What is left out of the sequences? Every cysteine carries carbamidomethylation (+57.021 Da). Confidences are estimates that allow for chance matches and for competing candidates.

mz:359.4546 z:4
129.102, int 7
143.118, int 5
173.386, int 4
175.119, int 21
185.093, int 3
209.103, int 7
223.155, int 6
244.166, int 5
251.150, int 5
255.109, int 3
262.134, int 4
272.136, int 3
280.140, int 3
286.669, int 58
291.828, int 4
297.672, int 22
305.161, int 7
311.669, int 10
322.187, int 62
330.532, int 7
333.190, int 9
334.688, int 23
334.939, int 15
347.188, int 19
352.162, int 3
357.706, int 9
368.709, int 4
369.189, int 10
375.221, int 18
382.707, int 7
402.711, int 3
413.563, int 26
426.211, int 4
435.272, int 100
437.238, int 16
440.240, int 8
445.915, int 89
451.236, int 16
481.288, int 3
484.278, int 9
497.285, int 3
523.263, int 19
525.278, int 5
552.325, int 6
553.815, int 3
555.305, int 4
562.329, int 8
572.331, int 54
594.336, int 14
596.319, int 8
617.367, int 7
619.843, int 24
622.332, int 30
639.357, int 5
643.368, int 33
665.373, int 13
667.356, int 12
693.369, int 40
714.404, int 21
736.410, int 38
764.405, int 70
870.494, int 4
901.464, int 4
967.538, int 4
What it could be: {"VPDRPGVAAHIFR": "near certain, 99%"}
Molecular formula: C65H103N21O16
Calculated mass: 1433.7892 Da
Share of listed intensity explained: 65%
Source protein: Aspartokinase (ask, A0A0D8FUD5)
Residues: 257-269
Explained peaks: 175.119: y1, 209.103: int(AH), 223.155: int(HI-CO), 251.150: int(HI), 272.136: int(DR), 280.140: int(AAH), 286.669: y4^2+, 305.161: y2-NH3, 311.669: b6^2+, 322.187: y2, 334.688: y12^4+, 334.939: y12^4+ isotope, 357.706: y6^2+, 369.189: int(PDR), 375.221: y10^3+, 413.563: y11^3+, 426.211: int(DRPG), 435.272: y3, 445.915: y12^3+, 484.278: y9^2+, 523.263: int(PDRPG), 553.815: y10-NH3^2+, 555.305: y4-NH3, 562.329: y10^2+, 572.331: y4, 594.336: a6, 619.843: y11^2+, 622.332: b6, 643.368: y5, 714.404: y6, 870.494: y8

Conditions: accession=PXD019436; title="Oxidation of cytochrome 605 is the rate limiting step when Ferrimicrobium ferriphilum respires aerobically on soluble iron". Organism: Ferrimicrobium acidiphilum DSM 19497. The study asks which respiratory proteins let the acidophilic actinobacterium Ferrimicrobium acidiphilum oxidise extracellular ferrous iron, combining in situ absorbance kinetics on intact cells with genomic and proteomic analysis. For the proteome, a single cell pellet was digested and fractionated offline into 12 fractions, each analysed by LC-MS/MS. Sample details: run type: fraction series; strain: DSM 19497; material: cells; fraction: basic reverse phase fraction 11. Cleavage enzyme: trypsin. Measured on Orbitrap Fusion (HCD).